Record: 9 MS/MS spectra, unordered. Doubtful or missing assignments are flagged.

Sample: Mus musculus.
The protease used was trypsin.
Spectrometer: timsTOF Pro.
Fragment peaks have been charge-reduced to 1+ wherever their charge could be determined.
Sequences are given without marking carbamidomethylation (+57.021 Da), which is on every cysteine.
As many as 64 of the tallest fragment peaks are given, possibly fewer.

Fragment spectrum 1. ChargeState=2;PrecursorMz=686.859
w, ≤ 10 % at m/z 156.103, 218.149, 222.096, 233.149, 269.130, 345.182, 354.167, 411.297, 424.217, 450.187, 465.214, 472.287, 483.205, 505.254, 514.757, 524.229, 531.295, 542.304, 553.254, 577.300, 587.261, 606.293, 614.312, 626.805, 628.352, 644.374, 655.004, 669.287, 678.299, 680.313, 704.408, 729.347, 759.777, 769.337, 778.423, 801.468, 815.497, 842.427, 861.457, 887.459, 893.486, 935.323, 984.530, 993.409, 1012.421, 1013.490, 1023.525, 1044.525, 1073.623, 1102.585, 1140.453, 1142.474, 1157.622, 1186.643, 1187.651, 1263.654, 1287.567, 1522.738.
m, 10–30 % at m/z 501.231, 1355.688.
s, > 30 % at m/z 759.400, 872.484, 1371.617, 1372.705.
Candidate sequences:
#1 ADNK[+72.0211]LDINLER	90%
Mods: lactylation on K4; Elemental formula: C57H97N17O22; Calculated mass: 1371.6994 Da; Matched intensity: 54%; Measured neutral mass: 1371.703 Da; Order taken from the database: A1-D2, N3-K4, N8-R11
Annotated peaks:
- 501.23: b4
- 531.30: y4
- 614.31: b5
- 644.37: y5
- 729.35: b6
- 759.40: y6
- 842.43: b7
- 872.48: y7
- 1186.64: y9
- 1372.71: precursor

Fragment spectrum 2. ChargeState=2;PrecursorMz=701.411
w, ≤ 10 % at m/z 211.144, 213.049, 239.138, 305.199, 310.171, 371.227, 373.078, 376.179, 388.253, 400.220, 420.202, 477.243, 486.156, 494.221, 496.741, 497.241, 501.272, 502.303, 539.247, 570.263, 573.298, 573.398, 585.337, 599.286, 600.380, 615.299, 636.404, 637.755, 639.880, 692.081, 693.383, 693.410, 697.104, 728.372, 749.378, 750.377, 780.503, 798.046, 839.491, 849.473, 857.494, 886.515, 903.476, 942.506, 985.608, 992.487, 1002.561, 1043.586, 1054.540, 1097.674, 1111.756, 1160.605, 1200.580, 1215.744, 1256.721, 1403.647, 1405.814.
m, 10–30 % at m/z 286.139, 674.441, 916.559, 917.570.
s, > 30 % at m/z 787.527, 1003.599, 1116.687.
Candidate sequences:
#1 DAVLSELK[+86.0368]TVLK	70%
#2 DAVLSELKTVLK[+86.0368]	15%
The site of the modification is ambiguous.
Measured neutral mass: 1400.807 Da
Annotated peaks (best match):
- 286.14: b3
- 371.23: int(AVLS)
- 502.30: y8^2
- 615.30: b6
- 674.44: y5
- 728.37: b7
- 787.53: y6
- 916.56: y7
- 942.51: b8
- 985.61: y8-H2O
- 1003.60: y8
- 1116.69: y9
- 1215.74: y10

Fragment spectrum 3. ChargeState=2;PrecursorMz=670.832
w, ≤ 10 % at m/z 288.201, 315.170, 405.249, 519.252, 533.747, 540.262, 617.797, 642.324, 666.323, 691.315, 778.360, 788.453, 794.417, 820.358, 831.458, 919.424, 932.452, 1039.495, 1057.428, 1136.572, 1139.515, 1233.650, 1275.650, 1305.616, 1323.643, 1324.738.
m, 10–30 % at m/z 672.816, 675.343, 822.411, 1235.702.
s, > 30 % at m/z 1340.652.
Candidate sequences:
#1 GFGGK[+72.0211]FGVQTDR	40%
Measured neutral mass: 1339.649 Da
Annotated peaks:
- 519.25: b5
- 642.32: y11^2
- 666.32: b6
- 675.34: y6
- 794.42: a8
- 822.41: b8
- 932.45: b9-H2O
- 1136.57: y10
- 1340.65: precursor

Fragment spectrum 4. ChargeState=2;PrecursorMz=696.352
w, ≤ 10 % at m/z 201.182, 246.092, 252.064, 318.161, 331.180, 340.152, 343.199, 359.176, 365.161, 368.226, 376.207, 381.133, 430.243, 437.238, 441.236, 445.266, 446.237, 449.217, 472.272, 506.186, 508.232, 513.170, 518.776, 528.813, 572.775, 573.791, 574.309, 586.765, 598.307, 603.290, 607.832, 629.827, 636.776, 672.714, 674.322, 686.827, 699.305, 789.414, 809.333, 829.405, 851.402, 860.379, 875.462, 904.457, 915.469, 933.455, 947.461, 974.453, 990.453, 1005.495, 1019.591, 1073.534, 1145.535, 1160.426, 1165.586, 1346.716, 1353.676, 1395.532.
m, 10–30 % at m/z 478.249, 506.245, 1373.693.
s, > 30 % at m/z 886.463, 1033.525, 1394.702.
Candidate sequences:
#1 GGMLFPK[+86.0368]ESPSR	40%
Measured neutral mass: 1390.689 Da
Annotated peaks:
- 246.09: b3
- 331.18: a4
- 359.18: b4
- 441.24: int(PK[+86.0368]E)
- 446.24: y4
- 478.25: a5
- 506.25: b5
- 603.29: b6
- 789.41: y6
- 886.46: y7
- 1033.53: y8

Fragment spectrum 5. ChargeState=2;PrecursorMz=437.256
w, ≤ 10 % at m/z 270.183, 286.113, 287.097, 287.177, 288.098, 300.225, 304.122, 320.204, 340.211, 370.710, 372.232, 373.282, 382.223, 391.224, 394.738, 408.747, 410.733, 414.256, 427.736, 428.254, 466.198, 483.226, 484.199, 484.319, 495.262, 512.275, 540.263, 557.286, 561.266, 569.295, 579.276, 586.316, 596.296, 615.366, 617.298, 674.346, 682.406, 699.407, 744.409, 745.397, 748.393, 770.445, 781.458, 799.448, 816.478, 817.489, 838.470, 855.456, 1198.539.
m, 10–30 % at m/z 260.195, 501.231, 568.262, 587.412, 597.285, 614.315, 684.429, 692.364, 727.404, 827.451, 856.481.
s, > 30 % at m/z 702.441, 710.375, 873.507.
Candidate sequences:
#1 GNDK[+86.0368]LIK	90%
Mods: hydroxyisobutyrylation on K4; Elemental formula: C38H68N10O13; Calculated mass: 872.4967 Da; Matched intensity: 62%; Measured neutral mass: 872.497 Da; Order taken from the database: none
Annotated peaks:
- 260.20: y2
- 287.10: b3
- 373.28: y3
- 408.75: y6^2
- 428.25: precursor-H2O^2
- 483.23: b4-H2O
- 484.20: b4-NH3
- 501.23: b4
- 587.41: y4
- 596.30: b5-H2O
- 597.29: b5-NH3
- 614.32: b5
- 684.43: y5-H2O
- 699.41: a6
- 702.44: y5
- 710.38: b6-NH3
- 727.40: b6
- 799.45: y6-NH3
- 816.48: y6
- 873.51: precursor

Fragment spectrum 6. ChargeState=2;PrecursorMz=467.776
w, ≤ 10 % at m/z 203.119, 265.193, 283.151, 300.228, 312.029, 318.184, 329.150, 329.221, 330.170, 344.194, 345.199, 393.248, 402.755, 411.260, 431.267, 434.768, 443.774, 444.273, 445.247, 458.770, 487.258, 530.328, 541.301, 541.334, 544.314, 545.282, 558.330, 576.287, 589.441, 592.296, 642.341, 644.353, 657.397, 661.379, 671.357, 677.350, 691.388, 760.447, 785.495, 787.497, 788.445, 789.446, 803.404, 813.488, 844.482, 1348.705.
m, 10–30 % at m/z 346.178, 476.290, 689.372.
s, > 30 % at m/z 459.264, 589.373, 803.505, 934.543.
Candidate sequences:
#1 MK[+86.0368]IMVVK	90%
Mods: hydroxyisobutyrylation on K2; Elemental formula: C42H79N9O10S2; Calculated mass: 933.5391 Da; Matched intensity: 83%; Measured neutral mass: 933.537 Da; Order taken from the database: M4-V5
Annotated peaks:
- 318.18: a2
- 329.15: b2-NH3
- 346.18: b2
- 431.27: a3
- 458.77: precursor-H2O^2
- 459.26: b3
- 476.29: y4
- 558.33: int(K[+86.0368]IMV)
- 589.37: y5
- 661.38: a5
- 671.36: b5-H2O
- 689.37: b5
- 760.45: a6
- 788.45: b6
- 803.51: y6
- 934.54: precursor

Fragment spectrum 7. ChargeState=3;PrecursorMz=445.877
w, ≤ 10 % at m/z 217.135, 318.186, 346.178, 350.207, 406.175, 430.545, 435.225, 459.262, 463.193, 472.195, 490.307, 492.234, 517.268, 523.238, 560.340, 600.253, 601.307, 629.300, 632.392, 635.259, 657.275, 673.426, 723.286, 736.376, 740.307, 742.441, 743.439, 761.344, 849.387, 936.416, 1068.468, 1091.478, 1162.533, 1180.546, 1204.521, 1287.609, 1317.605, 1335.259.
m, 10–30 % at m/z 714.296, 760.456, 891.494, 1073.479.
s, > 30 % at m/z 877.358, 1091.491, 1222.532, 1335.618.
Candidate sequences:
#1 LMK[+86.0368]YGGHGYSH	90%
Mods: hydroxyisobutyrylation on K3; Elemental formula: C60H86N16O17S; Calculated mass: 1334.6078 Da; Matched intensity: 82%; Measured neutral mass: 1334.609 Da; Order taken from the database: Y9-S10
Annotated peaks:
- 217.14: a2
- 318.19: int(MK[+86.0368]-CO)
- 346.18: int(MK[+86.0368])
- 406.18: y3
- 435.23: int(K[+86.0368]YG)
- 459.26: b3
- 463.19: y4
- 600.25: y5
- 657.28: y6
- 714.30: y7
- 736.38: b6
- 877.36: y8
- 1073.48: y9-H2O
- 1091.49: y9
- 1162.53: b10-H2O
- 1180.55: b10
- 1204.52: y10-H2O
- 1222.53: y10
- 1335.62: precursor

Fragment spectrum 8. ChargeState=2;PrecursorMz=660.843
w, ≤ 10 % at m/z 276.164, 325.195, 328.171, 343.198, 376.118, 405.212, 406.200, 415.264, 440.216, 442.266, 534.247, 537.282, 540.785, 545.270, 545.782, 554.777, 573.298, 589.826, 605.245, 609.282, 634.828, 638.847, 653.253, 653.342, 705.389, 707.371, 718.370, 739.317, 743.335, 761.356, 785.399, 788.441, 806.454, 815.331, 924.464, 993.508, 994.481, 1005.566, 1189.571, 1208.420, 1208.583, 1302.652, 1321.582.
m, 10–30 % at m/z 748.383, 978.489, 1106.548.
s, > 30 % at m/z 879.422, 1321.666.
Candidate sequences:
#1 LTQVMK[+86.0368]EETR	90%
Mods: hydroxyisobutyrylation on K6; Elemental formula: C55H97N15O20S; Calculated mass: 1319.6755 Da; Matched intensity: 37%; Measured neutral mass: 1319.671 Da; Order taken from the database: L1-T2, T9-R10
Annotated peaks:
- 276.16: y2
- 343.20: b3
- 405.21: y3
- 440.22: y6^2
- 442.27: b4
- 534.25: y4
- 545.27: y8-NH3^2
- 573.30: b5
- 748.38: y5
- 879.42: y6
- 978.49: y7
- 1106.55: y8
- 1189.57: y9-H2O

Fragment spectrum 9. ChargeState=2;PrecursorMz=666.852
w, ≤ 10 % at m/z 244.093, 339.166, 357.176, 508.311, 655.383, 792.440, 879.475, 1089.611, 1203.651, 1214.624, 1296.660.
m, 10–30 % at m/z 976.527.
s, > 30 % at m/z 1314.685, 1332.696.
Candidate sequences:
#1 ENLPSHFK[+86.0368]FK	85%
Mods: hydroxyisobutyrylation on K8; Elemental formula: C63H93N15O17; Calculated mass: 1331.6874 Da; Matched intensity: 80%; Measured neutral mass: 1331.689 Da; Order taken from the database: K8-K10
Annotated peaks:
- 244.09: b2
- 339.17: b3-H2O
- 357.18: b3
- 508.31: y3
- 655.38: y4
- 792.44: y5
- 879.48: y6
- 976.53: y7
- 1089.61: y8
- 1203.65: y9
- 1332.70: precursor